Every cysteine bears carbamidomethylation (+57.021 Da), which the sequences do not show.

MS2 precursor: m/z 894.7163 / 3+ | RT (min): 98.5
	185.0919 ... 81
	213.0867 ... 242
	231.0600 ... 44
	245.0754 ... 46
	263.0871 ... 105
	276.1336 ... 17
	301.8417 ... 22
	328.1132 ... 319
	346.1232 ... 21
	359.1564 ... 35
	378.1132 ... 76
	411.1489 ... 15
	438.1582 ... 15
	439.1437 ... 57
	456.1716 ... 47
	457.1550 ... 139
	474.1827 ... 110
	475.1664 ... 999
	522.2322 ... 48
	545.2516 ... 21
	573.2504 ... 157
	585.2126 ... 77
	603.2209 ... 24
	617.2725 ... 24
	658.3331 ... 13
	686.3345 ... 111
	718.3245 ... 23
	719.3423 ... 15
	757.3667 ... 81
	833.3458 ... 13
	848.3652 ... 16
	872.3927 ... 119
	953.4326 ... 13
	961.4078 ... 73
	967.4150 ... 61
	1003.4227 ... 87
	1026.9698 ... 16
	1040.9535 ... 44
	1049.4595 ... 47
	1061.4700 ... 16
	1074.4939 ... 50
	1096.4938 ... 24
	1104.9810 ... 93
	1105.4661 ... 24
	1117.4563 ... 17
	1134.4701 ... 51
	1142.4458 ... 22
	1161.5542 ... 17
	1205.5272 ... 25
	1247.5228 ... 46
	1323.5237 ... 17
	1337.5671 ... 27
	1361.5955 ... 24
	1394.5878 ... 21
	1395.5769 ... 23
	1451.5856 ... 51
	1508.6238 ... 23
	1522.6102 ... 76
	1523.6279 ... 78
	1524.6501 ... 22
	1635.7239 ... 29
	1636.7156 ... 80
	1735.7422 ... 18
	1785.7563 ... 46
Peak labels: 185.0919 [int PD-CO], 213.0867 [int PD], 231.0600 [b2], 245.0754 [y2-H2O], 263.0871 [y2], 276.1336 [int FQ], 328.1132 [int PDD], 359.1564 [b3], 378.1132 [y3], 456.1716 [b4-H2O], 457.1550 [b4-NH3], 474.1827 [b4], 475.1664 [y4], 545.2516 [a5], 573.2504 [b5], 585.2126 [y5-H2O], 603.2209 [y5], 658.3331 [a6], 686.3345 [b6], 757.3667 [b7], 872.3927 [b8], 1003.4227 [b9], 1104.9810 [y19²⁺], 1117.4563 [b10-NH3], 1134.4701 [b10], 1361.5955 [b12], 1785.7563 [b16]
Top candidate: N[+0.9840]DKDVLADMMLNETHGFFQPDDE
Match probability: 0.98
Formula: C114H168N28O43S2; Mass error: +0.3 ppm; Share of listed intensity explained: 72%; Bonds covered: 15 of 22; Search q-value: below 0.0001; Source protein: HPt domain-containing protein (SMACR_06235, A0A8S8ZMH7); Position in protein: 137-159; Taxon: Sordaria macrospora; Neutral mass: 2681.127 Da

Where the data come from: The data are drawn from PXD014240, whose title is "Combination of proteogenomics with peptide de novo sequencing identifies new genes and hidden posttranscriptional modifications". This sample is of Sordaria macrospora origin. The sample: strain: R19027 (wild type); genotype: wild type; genome: PRJNA391581; material: mycelium; time: 7 days; medium: BMM liquid medium; method: trypsin digestion, pH 8. Enzyme used for proteolysis: trypsin.